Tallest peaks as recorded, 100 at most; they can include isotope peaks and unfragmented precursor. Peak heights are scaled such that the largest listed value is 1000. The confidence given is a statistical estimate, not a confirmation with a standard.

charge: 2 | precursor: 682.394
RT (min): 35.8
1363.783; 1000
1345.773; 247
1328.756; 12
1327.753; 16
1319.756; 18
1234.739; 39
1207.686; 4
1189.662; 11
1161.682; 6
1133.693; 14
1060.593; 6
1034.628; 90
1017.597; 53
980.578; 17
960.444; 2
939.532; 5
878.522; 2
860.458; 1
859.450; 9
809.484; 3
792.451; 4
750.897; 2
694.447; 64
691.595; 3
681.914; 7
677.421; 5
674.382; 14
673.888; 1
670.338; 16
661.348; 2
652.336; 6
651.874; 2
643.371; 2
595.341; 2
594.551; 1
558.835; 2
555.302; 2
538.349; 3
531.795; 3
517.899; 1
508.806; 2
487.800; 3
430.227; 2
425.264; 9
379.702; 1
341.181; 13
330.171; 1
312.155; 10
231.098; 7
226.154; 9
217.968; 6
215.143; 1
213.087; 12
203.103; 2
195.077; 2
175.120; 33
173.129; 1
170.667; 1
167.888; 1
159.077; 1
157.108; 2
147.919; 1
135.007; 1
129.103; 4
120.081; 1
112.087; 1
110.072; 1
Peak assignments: y1 = 175.120, y3 = 425.264, y5 = 694.447, y6 = 809.484, y8 = 1034.628, y9 = 1133.693, y10 = 1234.739, b2 = 231.098, b3 = 330.171, b6 = 670.338, b8 = 939.532, b10 = 1189.662, b10(2+) = 595.341, y1-18 = 157.108, y5-17 = 677.421, y6-17 = 792.451, y8-17 = 1017.597, y8-18(2+) = 508.806, y9-17(2+) = 558.835, b2-18 = 213.087, b3-18 = 312.155, b6-18 = 652.336, a2 = 203.103, a10 = 1161.682, precursor-17(2+) = 673.888, precursor = 1363.783, PKD internal = 341.181, immonium H = 110.072, immonium R-17 = 112.087
Peptide call: ETVPKDLRHLR
Estimated probability: 99%
Cleavages seen: 7 of 10 | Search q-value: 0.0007 | Protein match: Transcription elongation factor SPT4 (SUPT4H1, P63272) | Measured neutral mass: 1362.773 Da

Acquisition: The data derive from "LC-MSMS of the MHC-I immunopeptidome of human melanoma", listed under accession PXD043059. Sample organism: Homo sapiens. Recorded for this sample: extract: MHC class I immunoprecipitated peptides. Digestion protocol: none (no protease). The mass spectrometer used for acquisition was orbitrap.